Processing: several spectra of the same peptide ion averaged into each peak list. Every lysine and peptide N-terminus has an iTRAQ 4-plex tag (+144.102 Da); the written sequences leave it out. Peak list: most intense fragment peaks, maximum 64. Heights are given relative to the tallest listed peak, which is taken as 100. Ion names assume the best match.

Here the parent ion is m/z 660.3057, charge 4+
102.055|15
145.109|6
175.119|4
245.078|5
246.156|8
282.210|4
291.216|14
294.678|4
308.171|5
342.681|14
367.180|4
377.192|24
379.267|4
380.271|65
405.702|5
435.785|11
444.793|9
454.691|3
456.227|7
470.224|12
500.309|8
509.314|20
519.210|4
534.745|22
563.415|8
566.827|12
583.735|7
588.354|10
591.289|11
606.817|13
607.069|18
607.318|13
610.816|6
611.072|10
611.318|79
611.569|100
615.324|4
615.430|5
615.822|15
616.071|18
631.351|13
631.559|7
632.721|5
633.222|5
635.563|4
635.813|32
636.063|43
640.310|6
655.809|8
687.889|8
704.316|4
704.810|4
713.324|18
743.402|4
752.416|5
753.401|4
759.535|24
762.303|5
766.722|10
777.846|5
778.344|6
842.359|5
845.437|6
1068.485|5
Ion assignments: 291.216: y(1) | 563.415: y(2) | 282.210: y(2) 2+ | 759.535: y(4) | 380.271: y(4) 2+ | 444.793: y(5) 2+ | 509.314: y(6) 2+ | 566.827: y(7) 2+ | 631.351: y(8) 2+ | 687.889: y(9) 2+ | 752.416: y(10) 2+ | 845.437: y(12) 2+ | 713.324: y(16) 3+ | 615.324: b(5) | 308.171: b(5) 2+ | 632.721: b(10) 2+ | 435.785: y(5)-H2O 2+ | 500.309: y(6)-H2O 2+ | 743.402: y(10)-H2O 2+ | 342.681: b(6)-H3PO4 2+ | 454.691: b(8)-H3PO4 2+ | 519.210: b(9)-H3PO4 2+ | 583.735: b(10)-H3PO4 2+ | 704.810: b(12)-H3PO4 2+ | 762.303: b(13)-H3PO4 2+ | 635.813: precursor-H3PO4 4+ | 655.809: precursor-H2O 4+ | 102.055: E immonium | 145.109: whole tag | 633.222: b(10) 2+ iso1 | 636.063: precursor-H3PO4 4+ iso1
ID: AERGGS(+79.97)S(+79.97)GEELEDEEPVKK 99%
Chemical formula: C95[13C]9H174N27[15N]3O45P2; Calculated monoisotopic mass: 2637.1938 Da; Share of listed intensity explained: 46%; Backbone bonds with an ion: 12 of 18; Species: Mus musculus; Order not fixed by the main ion series: A1-R3, G8-E9, P16-V17

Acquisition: Sample: Mus musculus. Precursor fragmentation: HCD.